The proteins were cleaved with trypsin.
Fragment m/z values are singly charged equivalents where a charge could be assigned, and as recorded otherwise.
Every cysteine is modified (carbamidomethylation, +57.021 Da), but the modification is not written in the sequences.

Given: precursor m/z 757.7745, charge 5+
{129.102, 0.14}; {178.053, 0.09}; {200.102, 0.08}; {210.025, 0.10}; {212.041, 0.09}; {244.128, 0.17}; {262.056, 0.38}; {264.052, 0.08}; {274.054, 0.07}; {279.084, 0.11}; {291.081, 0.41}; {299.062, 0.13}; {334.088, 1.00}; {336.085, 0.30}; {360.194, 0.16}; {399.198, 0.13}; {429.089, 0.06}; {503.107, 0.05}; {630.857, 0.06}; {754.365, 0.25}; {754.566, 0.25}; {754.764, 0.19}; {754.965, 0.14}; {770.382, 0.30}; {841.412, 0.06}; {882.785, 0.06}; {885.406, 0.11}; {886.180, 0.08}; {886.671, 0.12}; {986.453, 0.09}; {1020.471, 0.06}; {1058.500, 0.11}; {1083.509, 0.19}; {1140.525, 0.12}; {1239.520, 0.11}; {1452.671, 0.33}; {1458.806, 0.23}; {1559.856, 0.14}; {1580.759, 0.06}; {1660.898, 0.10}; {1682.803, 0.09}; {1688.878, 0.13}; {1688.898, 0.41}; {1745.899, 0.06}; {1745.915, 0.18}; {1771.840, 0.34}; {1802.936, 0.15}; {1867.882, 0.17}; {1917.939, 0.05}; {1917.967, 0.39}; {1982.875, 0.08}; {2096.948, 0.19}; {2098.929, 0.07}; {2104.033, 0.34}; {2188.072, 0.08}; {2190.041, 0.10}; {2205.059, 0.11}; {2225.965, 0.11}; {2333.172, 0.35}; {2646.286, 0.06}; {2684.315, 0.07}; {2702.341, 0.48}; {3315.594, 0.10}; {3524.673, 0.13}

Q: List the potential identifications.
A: RPFRPRPPQQPTTEGGDGETKPSQGPTDGSRPEPQ 99%

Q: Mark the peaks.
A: 244.13 is y2, 630.86 is b10^2, 754.37 is precursor-NH3^5, 754.57 is precursor-NH3^5 M+1, 754.76 is precursor-NH3^5 M+2, 754.97 is precursor-NH3^5 M+3, 770.38 is y7, 841.41 is y16^2, 885.41 is y8, 986.45 is y9, 1020.47 is y20^2, 1083.51 is y10, 1140.53 is y11, 1452.67 is y14, 1458.81 is b12, 1559.86 is b13, 1580.76 is y15, 1660.90 is a14, 1688.90 is b14, 1745.92 is b15, 1802.94 is b16, 1867.88 is y18, 1917.97 is b17, 2096.95 is y21, 2104.03 is b19, 2188.07 is b20-NH3, 2205.06 is b20, 2225.97 is y22, 2333.17 is b21, 2684.32 is b25-H2O, 2702.34 is b25, 3315.59 is b31, 3524.67 is b33-NH3

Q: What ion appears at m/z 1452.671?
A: m/z 1452.671 is y14: the last 14 residues (PSQGPTDGSRPEPQ), charge 1+.

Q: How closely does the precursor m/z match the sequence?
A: Theoretical m/z 757.7735; mass error +1.3 ppm.